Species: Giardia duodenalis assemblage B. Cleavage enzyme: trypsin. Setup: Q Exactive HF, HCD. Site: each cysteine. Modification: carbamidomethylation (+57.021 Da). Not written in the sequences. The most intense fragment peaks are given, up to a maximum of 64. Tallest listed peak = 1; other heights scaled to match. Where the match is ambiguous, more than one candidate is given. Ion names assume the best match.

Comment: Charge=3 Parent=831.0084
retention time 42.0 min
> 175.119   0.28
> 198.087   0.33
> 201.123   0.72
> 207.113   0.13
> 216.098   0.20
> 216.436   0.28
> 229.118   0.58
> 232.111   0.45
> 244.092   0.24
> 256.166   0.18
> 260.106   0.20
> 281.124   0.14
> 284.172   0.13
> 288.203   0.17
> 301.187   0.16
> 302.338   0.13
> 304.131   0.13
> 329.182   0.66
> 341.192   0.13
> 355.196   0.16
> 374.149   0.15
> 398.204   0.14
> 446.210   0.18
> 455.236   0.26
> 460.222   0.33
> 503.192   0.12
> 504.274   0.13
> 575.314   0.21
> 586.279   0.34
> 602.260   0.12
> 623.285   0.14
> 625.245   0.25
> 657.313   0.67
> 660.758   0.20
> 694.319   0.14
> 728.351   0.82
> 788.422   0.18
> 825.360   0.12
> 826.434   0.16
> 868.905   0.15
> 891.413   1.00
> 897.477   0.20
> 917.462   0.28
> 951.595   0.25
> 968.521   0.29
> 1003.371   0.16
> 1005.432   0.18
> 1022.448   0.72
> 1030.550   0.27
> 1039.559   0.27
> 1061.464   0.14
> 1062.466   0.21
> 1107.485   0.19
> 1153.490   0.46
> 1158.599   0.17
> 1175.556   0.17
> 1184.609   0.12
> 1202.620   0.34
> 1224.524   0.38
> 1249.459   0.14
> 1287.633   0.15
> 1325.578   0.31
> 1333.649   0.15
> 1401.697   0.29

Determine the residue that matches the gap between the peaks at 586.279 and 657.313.
They sit 71.034 apart, and that matches alanine (A) (residue mass 71.037).

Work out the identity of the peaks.
201.123 a2+, 216.098 internal QD-CO, 229.118 b2+, 232.111 internal MQ-CO, 244.092 internal QD, 260.106 internal MQ, 284.172 y2+, 304.131 internal TAM, 341.192 y3+, 374.149 internal GGMQ, 446.210 y8++, 455.236 y4+, 586.279 y5+, 602.260 b6+, 657.313 y6+, 728.351 y7+, 891.413 y8+, 1003.371 b10+, 1005.432 y9-NH3+, 1022.448 y9+, 1153.490 y10+, 1224.524 y11+, 1325.578 y12+

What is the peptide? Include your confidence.
  VEGGMQDNDGYTAMMYAAMNGHK [high]

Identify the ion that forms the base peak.
The peak at m/z 891.413 belongs to y8+, i.e. the last 8 residues (YAAMNGHK), charge 1+.

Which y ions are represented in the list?
y2, y3, y4, y5, y6, y7, y8, y9, y10, y11 and y12.

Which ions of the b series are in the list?
b2, b6 and b10.

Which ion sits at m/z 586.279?
The m/z 586.279 peak is y5+, meaning the last 5 residues (MNGHK), charge 1+.